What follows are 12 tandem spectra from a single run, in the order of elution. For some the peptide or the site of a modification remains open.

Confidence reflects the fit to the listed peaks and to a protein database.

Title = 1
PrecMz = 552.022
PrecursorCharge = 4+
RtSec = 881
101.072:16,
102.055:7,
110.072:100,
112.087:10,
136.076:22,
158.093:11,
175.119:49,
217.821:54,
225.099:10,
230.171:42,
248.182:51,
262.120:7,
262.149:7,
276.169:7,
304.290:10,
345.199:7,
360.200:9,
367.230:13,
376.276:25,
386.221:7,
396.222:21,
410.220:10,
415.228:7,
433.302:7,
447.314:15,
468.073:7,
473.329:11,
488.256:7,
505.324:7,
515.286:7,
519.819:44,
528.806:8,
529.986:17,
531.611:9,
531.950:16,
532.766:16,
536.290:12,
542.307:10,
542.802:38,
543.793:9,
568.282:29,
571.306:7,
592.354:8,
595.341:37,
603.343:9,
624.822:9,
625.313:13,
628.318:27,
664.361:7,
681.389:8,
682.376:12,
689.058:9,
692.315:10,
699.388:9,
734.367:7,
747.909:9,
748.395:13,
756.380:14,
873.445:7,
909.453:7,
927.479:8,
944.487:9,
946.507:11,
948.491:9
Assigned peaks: y1 +R = 175.119, y3 +AN = 360.200, y4 +Q = 488.256, y6 +GM(+15.99) = 692.315, b1 +(+229.16)-H = 367.230, b3 +LN(+0.98) = 595.341, b4 +S = 682.376, b5(2+) +H = 410.220, b7(2+) +MN = 532.766, b8(2+) +A = 568.282, b9(2+) +L = 624.822, y1-17 = 158.093, y6-64 = 628.318, y7-64 = 756.380, b4-18 = 664.361, imm(Q) = 101.072, imm(H) = 110.072, imm(R-17) = 112.087, tag ion = 230.171
Sequence: (+229.16)-HLN(+0.98)SHMNALHQGM(+15.99)QANR
Confidence in the match: 98%
Competing matches: nothing close
Theoretical neutral mass: 2204.0530 Da; Bonds covered: 11 of 16; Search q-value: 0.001; From protein: Glucose-6-phosphate 1-dehydrogenase (G6pdx, P05370); Observed mass: 2204.059 Da

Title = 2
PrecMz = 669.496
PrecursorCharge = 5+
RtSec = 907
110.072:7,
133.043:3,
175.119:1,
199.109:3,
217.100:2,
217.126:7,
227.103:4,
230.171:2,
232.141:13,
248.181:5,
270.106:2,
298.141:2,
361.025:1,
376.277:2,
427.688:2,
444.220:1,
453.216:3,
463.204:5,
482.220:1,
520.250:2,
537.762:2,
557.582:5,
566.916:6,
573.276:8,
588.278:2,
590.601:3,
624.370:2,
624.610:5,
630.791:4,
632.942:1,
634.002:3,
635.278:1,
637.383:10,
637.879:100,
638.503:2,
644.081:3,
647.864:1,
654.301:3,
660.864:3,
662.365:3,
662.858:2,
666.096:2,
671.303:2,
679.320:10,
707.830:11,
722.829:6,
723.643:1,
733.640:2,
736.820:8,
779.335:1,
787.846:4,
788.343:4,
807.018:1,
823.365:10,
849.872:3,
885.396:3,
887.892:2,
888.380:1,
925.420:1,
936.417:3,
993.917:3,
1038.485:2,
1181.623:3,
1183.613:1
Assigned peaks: y1 +R = 175.119, y2 +G = 232.141, y4 +PD = 444.220, y9(2+) = 537.762, y10(2+) +A = 573.276, y11(2+) +D = 630.791, y12(2+) +P = 679.320, y12(3+) = 453.216, y13(2+) +G = 707.830, y14(2+) +C(+57.02) = 787.846, y15(2+) +A = 823.365, y16(2+) +E = 887.892, y17(2+) +P = 936.417, y17(3+) = 624.610, y19(3+) +C(+57.02)H = 723.643, y21(3+) +LH = 807.018, b5(2+) = 427.688, b6(2+) +A = 463.204, b7 +L = 1038.485, b8(2+) +H = 588.278, b10(2+) +C(+57.02)H = 736.820, b12(2+) +PE = 849.872, b12(3+) = 566.916, b13(2+) +A = 885.396, b13(3+) = 590.601, b15(2+) +C(+57.02)G = 993.917, b17(3+) +PD = 733.640, y14-17(2+) = 779.335, precursor-17(5+) = 666.096, internal PE-28 = 199.109, internal PE = 227.103, internal PEA = 298.141, internal ALHC(+57.02) = 482.220, imm(H) = 110.072, imm(C(cam)) = 133.043, tag ion = 230.171, y14(2+) isotope = 788.343
Sequence: (+229.16)-C(+57.02)EHSQ(-17.03)ALHC(+57.02)HPEAC(+57.02)GPDATC(+57.02)VNRPDGR
Confidence in the match: 70%
Competing matches: something unlisted (prob. 30%)
Observed mass: 3342.444 Da

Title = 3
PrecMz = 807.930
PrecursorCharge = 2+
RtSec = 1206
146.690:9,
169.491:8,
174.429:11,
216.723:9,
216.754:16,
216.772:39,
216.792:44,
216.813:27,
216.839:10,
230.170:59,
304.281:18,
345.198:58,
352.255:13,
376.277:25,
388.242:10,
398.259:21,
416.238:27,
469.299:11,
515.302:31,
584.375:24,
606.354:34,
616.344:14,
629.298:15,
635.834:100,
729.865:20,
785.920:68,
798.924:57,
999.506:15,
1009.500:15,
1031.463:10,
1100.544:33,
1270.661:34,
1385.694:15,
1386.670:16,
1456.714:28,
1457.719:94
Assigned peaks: no assignments
Sequence: none found
Observed mass: 1613.845 Da

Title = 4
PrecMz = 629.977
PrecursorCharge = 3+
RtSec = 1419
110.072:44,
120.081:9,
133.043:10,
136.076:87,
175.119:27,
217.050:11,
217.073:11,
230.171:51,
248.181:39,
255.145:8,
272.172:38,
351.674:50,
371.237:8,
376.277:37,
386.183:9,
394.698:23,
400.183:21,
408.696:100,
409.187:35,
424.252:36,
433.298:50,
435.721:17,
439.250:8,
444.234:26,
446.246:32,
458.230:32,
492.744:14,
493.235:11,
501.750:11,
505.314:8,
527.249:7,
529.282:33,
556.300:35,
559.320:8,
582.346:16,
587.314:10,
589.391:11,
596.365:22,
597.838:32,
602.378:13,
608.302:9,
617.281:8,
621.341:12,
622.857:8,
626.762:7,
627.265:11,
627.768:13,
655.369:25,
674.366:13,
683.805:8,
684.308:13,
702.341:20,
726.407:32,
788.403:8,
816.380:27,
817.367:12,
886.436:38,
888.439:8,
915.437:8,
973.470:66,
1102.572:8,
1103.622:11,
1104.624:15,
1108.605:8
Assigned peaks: y1 +R = 175.119, y2 +P = 272.172, y4 +FH = 556.300, y5 +V = 655.369, y6 +A = 726.407, y7 +C(+57.02) = 886.436, y8 +S = 973.470, b2 +(+229.16)-GH = 424.252, b3 +Y = 587.314, b4 +N(+0.98) = 702.341, b4(2+) = 351.674, b5 +N = 816.380, b5(2+) = 408.696, b6(2+) +V = 458.230, b7(2+) +S = 501.750, b9(2+) +C(+57.02)A = 617.281, y2-17 = 255.145, b5-17(2+) = 400.183, b7-18(2+) = 492.744, b7-17(2+) = 493.235, a3 = 559.320, imm(H) = 110.072, imm(F) = 120.081, imm(C(cam)) = 133.043, imm(Y) = 136.076, tag ion = 230.171
Sequence: (+229.16)-GHYN(+0.98)NVSC(+57.02)AVFHPR
Confidence in the match: 99%
Competing matches: nothing close
Theoretical neutral mass: 1886.9049 Da; Bonds covered: 11 of 13; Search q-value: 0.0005; Observed mass: 1886.909 Da

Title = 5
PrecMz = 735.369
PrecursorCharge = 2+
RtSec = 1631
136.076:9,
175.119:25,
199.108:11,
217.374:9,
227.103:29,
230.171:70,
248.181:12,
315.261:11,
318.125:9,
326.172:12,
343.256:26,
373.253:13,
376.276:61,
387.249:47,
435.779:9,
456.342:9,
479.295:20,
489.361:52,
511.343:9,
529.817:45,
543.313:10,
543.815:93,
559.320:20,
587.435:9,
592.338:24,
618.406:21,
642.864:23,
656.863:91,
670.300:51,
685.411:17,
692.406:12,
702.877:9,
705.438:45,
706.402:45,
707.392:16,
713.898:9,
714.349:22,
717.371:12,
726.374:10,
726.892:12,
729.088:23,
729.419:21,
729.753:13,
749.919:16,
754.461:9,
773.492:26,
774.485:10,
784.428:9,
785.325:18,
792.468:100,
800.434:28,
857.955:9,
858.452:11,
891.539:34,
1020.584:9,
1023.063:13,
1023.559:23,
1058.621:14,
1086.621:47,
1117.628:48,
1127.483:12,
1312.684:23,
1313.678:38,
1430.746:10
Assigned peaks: y1 +R = 175.119, y5 = 670.300, y6 +N(+0.98) = 785.325, y9 +IND = 1127.483, b1 +(+229.16)-I = 343.256, b2 +I = 456.342, b4 +ND = 685.411, b5 +N(+0.98) = 800.434, y2-17 = 318.125, a1 = 315.261, precursor-18(2+) = 726.374, imm(Y) = 136.076, tag ion = 230.171
Sequence: (+229.16)-IINDN(+0.98)ATYC(+57.02)R
Confidence in the match: 70%
Competing matches: something unlisted (prob. 30%)
Observed mass: 1468.723 Da

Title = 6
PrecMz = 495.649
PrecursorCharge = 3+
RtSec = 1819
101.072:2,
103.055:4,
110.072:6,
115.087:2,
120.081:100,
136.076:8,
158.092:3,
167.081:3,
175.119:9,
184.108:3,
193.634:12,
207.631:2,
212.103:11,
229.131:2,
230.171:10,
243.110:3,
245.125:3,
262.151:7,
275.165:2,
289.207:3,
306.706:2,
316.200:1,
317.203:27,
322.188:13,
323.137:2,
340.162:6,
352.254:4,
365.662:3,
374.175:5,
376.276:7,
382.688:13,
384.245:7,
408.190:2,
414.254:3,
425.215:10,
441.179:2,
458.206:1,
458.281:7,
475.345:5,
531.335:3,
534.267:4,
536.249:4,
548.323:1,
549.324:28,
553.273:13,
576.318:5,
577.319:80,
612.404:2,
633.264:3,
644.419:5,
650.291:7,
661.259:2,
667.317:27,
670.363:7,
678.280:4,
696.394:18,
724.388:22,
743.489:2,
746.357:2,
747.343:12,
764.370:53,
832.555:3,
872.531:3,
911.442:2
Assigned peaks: y1 +K(+229.16) = 376.276, y2 +V = 475.345, y3 +H = 612.404, y3(2+) = 306.706, b1 +(+229.16)-S = 317.203, b3 +TI = 531.335, b4 +L = 644.419, b5 +V = 743.489, b6 +E = 872.531, a1 = 289.207, imm(H) = 110.072, tag ion = 230.171
Sequence: (+229.16)-STILVEHVK(+229.16) at M+1
Confidence in the match: 85%
Competing matches: something unlisted (prob. 15%)
Theoretical neutral mass: 1482.9176 Da; Bonds covered: 7 of 8; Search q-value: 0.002; From protein: Zinc finger protein 483 (Zfp483, A6KDV6); Observed mass: 1483.925 Da (M+1 peak)

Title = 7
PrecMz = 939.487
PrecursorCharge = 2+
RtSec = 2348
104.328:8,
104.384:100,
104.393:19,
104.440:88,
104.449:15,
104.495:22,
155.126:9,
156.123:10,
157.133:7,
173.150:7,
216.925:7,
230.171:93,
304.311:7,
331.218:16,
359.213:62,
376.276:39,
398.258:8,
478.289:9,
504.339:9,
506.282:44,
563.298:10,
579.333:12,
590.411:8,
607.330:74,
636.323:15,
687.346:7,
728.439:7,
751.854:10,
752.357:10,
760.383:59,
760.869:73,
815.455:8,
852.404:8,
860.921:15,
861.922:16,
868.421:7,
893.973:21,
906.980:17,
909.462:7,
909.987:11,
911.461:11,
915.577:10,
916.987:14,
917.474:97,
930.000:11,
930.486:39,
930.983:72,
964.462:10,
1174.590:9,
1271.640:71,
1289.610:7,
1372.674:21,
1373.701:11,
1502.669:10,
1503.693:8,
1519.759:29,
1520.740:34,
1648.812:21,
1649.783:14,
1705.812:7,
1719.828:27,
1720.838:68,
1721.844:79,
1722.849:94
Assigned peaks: no assignments
Sequence: no peptide assigned
Observed mass: 1876.959 Da

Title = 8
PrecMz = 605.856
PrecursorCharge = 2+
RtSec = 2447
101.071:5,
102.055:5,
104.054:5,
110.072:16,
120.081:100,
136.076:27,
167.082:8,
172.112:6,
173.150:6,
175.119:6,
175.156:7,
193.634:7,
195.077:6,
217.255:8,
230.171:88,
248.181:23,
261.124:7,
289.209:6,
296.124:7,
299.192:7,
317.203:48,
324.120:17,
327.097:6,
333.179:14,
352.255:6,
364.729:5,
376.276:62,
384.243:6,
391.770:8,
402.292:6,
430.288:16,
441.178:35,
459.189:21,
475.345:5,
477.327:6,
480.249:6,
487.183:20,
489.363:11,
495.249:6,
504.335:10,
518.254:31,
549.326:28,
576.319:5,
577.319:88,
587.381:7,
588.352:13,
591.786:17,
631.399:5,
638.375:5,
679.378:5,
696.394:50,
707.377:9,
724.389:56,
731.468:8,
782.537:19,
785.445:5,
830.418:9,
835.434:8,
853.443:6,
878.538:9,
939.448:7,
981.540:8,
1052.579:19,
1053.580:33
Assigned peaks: no assignments
Sequence: no confident match
Observed mass: 1209.697 Da

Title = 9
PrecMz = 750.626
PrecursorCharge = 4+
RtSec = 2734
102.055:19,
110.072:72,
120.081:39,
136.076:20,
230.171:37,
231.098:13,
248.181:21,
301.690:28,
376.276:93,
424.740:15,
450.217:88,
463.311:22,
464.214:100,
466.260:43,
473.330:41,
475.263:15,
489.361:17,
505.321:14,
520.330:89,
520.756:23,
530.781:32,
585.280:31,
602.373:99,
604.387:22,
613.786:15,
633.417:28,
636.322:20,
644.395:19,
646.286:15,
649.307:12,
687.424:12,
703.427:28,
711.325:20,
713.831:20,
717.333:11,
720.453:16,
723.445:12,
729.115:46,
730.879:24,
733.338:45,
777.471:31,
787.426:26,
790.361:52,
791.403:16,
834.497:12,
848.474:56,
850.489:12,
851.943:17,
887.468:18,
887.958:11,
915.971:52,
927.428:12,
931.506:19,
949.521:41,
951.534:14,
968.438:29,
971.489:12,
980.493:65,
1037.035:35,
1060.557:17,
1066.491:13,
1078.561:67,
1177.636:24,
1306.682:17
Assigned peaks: y1 +K(+229.16) = 376.276, y2 +E = 505.321, y3 +P = 602.373, y3(2+) = 301.690, y4 +T = 703.427, y5 +F = 850.489, y6 +T = 951.534, y11(2+) = 730.879, y12(2+) +I = 787.426, y13(2+) +E = 851.943, y14(2+) +A = 887.468, y15(2+) +G = 915.971, y16(2+) +E = 980.493, y17(2+) +L = 1037.035, b4 = 733.338, b5 +G = 790.361, b6 +H = 927.428, b6(2+) = 464.214, b7(2+) +L = 520.756, b8(2+) +E = 585.280, b9(2+) +G = 613.786, b10(2+) +A = 649.307, b11(2+) +E = 713.831, b16(2+) = 968.438, y16-18(2+) = 971.489, b18-18(2+) = 1066.491, imm(E) = 102.055, imm(H) = 110.072, imm(F) = 120.081, tag ion = 230.171
Sequence: (+229.16)-DLC(+57.02)DGHLEGAEIGSTEITFTPEK(+229.16) + a sodium ion in place of a proton (+21.982 Da) (site open)
Confidence in the match: 90%
Competing matches: nothing close
From protein: RNA 3'-terminal phosphate cyclase (Rtca, A0A8I6AF49); Observed mass: 2998.475 Da

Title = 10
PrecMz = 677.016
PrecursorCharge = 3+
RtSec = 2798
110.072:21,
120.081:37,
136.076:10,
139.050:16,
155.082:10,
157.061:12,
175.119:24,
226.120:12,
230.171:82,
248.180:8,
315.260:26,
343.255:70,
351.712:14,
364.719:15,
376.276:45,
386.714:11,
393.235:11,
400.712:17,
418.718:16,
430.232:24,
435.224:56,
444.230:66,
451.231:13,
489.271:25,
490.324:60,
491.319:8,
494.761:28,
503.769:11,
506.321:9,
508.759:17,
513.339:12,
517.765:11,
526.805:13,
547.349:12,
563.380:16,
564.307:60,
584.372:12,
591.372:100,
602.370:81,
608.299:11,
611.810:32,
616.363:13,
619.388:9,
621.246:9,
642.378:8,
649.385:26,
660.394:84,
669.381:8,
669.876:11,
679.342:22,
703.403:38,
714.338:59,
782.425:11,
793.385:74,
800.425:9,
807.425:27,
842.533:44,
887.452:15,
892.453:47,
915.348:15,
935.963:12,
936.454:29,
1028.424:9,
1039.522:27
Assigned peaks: y1 +K(+229.16) = 376.276, y3 +PE = 602.370, y9(2+) = 611.810, b1 +(+229.16)-Y = 393.235, b2 +L = 506.321, b4 +WD = 807.425, imm(Y) = 136.076, tag ion = 230.171
Sequence: (+229.16)-YLWDASVEPDPEK(+229.16) and a sodium ion in place of a proton (+21.982 Da), position not fixed by the fragments
Confidence in the match: 25%
Competing matches: something unlisted (prob. 75%)
Observed mass: 2028.026 Da

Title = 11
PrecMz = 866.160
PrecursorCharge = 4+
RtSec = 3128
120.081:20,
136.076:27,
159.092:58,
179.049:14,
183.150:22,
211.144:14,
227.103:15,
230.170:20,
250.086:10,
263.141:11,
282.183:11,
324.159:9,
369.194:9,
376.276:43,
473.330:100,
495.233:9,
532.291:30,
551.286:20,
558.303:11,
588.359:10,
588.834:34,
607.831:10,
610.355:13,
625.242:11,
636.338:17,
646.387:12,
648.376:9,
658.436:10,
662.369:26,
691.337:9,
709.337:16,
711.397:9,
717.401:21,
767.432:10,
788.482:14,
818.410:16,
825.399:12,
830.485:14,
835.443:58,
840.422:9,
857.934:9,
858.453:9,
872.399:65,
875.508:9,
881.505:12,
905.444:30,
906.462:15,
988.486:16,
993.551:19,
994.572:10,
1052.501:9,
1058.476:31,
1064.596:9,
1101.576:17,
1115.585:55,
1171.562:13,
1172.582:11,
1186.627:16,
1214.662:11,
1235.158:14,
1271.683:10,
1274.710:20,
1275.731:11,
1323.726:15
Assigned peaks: y2 +PF = 263.141, y7 = 818.410, y8 +S = 905.444, y10 +PI = 1115.585, y10(2+) = 558.303, y11 +A = 1186.627, b4 = 709.337, b5 +Y = 872.399, b6 +W = 1058.476, b7 +L = 1171.562, b4-18 = 691.337, internal API = 282.183, imm(F) = 120.081, imm(Y) = 136.076, imm(W) = 159.092, tag ion = 230.170
Sequence: (+229.16)-NDYSYWLSTPEPMPM(+15.99)SMAPISGDNIRPF
Confidence in the match: 30%
Competing matches: (+229.16)-NDYSYWLSTPEPMPMSM(+15.99)APISGDNIRPF (prob. 25%); (+229.16)-NDYSYWLSTPEPM(+15.99)PMSMAPISGDNIRPF (prob. 20%); something unlisted (prob. 25%)
These differ only in where the modification sits.
Observed mass: 3460.611 Da

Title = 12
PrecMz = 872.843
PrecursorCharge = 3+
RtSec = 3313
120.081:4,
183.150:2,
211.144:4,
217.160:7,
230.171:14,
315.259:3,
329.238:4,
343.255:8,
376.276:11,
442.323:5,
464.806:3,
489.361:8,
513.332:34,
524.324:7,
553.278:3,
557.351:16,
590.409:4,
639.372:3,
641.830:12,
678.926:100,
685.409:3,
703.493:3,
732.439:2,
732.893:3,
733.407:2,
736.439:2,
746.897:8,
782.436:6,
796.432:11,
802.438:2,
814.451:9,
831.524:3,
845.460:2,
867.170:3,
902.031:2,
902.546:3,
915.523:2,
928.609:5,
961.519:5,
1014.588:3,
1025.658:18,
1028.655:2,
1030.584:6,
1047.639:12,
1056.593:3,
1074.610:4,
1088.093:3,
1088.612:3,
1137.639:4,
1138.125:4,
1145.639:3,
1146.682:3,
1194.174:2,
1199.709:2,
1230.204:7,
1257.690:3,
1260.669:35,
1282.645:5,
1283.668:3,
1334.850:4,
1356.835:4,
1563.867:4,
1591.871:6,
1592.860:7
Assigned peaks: no assignments
Sequence: unidentified
Observed mass: 2615.507 Da

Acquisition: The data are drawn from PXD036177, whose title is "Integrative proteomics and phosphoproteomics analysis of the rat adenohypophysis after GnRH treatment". The biological source of the sample is Rattus norvegicus. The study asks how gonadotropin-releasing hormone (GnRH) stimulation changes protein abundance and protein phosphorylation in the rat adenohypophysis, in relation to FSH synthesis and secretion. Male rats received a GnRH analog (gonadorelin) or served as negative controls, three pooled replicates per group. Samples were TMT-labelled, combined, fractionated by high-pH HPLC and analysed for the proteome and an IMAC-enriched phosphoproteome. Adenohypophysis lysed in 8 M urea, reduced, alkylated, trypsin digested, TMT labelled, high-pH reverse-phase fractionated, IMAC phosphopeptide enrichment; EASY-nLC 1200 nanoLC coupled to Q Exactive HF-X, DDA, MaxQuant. The sample: material: adenohypophysis; multiplexed conditions: negative control and GnRH (gonadorelin) treated. The proteins were cleaved with trypsin. Frag. method: HCD.